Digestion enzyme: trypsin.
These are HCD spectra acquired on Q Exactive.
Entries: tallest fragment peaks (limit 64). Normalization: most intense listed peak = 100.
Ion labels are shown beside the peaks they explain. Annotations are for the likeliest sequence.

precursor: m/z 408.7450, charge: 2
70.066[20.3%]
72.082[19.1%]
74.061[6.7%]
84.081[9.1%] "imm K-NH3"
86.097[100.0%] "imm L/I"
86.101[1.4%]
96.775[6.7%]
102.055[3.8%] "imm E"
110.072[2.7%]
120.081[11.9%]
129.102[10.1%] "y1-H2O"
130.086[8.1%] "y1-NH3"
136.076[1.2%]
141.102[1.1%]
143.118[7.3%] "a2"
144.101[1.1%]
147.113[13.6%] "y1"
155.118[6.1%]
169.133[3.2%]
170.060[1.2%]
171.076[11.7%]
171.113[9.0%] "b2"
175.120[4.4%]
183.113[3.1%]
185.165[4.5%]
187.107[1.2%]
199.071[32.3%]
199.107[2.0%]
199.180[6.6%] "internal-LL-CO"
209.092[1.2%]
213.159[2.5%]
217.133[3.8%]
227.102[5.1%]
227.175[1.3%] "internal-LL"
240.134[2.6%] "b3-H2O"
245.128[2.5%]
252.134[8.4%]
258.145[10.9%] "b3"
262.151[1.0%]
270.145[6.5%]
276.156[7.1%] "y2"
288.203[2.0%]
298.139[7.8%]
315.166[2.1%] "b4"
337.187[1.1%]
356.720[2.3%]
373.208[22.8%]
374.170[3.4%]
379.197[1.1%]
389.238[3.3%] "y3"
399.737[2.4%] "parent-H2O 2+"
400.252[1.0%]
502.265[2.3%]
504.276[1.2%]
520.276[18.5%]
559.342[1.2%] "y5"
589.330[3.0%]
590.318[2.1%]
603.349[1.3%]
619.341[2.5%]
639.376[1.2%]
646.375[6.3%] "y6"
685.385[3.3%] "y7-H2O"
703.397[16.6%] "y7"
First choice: LGSGLLEK
Estimated confidence: tentative, 50%
Alternative assignments: LGSGLIEK (tentative, 50%)